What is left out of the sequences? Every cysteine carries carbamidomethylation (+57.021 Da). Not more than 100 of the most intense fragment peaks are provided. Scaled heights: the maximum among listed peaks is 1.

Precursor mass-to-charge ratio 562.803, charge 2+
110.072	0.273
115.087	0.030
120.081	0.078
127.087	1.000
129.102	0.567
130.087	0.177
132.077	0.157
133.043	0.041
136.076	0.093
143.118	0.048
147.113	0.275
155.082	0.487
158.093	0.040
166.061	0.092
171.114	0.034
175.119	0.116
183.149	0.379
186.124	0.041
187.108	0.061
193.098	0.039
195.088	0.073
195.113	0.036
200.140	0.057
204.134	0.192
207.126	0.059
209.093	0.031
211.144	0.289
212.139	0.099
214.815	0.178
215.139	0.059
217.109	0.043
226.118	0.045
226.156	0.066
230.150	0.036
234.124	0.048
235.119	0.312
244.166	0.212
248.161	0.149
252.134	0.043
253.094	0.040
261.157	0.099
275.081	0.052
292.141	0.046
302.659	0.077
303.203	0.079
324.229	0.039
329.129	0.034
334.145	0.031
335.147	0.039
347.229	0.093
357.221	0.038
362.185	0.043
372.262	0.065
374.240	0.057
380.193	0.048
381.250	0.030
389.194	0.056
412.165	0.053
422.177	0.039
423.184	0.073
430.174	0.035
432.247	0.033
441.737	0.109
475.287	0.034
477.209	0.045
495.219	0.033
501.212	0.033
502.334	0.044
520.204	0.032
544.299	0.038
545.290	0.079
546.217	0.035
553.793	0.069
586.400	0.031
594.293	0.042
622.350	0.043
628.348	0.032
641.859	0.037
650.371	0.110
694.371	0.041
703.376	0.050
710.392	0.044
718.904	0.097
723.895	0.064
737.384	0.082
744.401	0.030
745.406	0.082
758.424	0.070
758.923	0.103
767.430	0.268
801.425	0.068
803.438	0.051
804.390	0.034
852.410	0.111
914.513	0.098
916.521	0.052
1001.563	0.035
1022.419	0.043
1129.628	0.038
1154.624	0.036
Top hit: ELHDVVEVGK, probability 0.99
Modified residues: none | Molecular formula: C49H81N13O17 | Calculated mass: 1123.5873 Da | Matched intensity: 24% | Bond coverage: 8 of 9 | Species: Brachypodium distachyon | Order not fixed by the main ion series: E1-L2
Peak annotations:
ion	m/z
immonium H	110.072
y1-H2O	129.102
y1-NH3	130.087
y1	147.113
y2-H2O	186.124
y2-NH3	187.108
y2	204.134
a2	215.139
y3	303.203
b3-H2O	362.185
b3	380.193
y4	432.247
y8++	441.737
b4-H2O	477.209
b4	495.219
precursor-H2O++	553.793
b5	594.293
y7	745.406
b7-H2O	804.390

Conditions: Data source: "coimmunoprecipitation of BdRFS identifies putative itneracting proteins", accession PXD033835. Sample source (organism): Brachypodium distachyon. Sample details: material: leaf; health: healthy; extract: co-immunoprecipitation eluate, in-gel trypsin digest. Proteins were proteolysed with trypsin. The instrument in this experiment was Q Exactive HF; ions were fragmented by HCD.